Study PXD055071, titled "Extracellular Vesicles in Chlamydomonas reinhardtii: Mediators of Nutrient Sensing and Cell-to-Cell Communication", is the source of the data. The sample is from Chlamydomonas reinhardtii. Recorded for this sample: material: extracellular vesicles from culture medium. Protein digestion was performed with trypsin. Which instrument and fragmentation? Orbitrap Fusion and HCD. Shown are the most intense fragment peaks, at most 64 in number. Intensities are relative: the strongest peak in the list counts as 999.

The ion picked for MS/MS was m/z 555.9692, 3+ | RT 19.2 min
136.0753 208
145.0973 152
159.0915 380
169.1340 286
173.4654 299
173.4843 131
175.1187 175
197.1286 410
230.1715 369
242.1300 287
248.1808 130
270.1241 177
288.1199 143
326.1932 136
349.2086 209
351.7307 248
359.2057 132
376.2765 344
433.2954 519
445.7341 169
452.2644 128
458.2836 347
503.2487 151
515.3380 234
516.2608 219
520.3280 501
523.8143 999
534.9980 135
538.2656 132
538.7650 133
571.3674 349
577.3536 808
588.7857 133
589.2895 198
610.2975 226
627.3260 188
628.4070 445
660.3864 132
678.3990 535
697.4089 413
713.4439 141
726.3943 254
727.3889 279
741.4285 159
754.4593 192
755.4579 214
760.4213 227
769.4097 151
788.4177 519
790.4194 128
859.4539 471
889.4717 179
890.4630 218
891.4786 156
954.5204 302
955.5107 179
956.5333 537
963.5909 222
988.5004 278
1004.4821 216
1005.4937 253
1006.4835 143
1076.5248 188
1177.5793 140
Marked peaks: {"376.2765": "y1", "433.2954": "y2", "520.3280": "y3", "577.3536": "y4", "678.3990": "y5", "458.2836": "b2", "571.3674": "b3", "788.4177": "b5", "859.4539": "b6", "988.5004": "b7", "660.3864": "y5-H2O", "790.4194": "y6-NH3", "760.4213": "a5", "288.1199": "int(ETG)", "230.1715": "whole tag"}
Best match: [TMT6plex]-DILGC[Carbamidomethyl]AETGSGK[TMT6plex]
Match confidence: confident, 99%
Alternatives: nothing close
Modified residues: a TMT 6/10/11-plex tag on the N-terminus, carbamidomethylation on C5 and a TMT 6/10/11-plex tag on K12 | Error: +2.9 ppm | Intensity explained: 33% | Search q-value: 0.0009 | Order not shown by the fragments: D1-I2, G4-C5